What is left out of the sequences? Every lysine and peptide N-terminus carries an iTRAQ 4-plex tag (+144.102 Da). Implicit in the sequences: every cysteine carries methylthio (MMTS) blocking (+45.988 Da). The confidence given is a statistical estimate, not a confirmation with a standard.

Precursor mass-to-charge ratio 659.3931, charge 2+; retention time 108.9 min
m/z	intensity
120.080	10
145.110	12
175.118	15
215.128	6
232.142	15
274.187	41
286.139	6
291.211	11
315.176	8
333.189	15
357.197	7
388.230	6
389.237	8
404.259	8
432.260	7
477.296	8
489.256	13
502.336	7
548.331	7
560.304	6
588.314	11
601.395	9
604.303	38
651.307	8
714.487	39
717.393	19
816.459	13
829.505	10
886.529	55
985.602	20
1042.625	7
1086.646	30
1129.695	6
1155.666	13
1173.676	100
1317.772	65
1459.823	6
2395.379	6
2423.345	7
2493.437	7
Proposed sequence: STVGDIVLTLR
Match probability: 99%
Mods: only the fixed ones
Elemental formula: C55[13C]3H104N15[15N]O18
Precursor mass error: -5.2 ppm
Intensity explained: 48%
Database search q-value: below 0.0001
Measured neutral mass: 1316.772 Da
Stretches of unproven order: L8-L10
Assignments: 145.11 [whole tag]; 175.12 [y1]; 232.14 [b1]; 286.14 [int. GDI]; 315.18 [b2-H2O]; 333.19 [b2]; 404.26 [a3]; 432.26 [b3]; 502.34 [y4]; 601.40 [y5]; 604.30 [b5]; 714.49 [y6]; 717.39 [b6]; 816.46 [b7]; 829.51 [y7]; 886.53 [y8]; 985.60 [y9]; 1086.65 [y10]

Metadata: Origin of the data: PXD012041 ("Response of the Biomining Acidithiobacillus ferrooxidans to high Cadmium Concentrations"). Sample: Acidithiobacillus ferrooxidans ATCC 53993. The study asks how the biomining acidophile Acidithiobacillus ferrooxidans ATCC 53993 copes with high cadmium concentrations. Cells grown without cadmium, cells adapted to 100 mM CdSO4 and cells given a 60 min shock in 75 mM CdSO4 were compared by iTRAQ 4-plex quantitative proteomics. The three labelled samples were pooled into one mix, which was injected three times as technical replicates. Conditions of this sample: strain: ATCC 53993; material: cells; itraq mix: control (114), adapted to 100 mM CdSO4 (115), 60 min shock in 75 mM CdSO4 (116). The peptides result from digestion with trypsin. Analysis was carried out on TripleTOF 5600.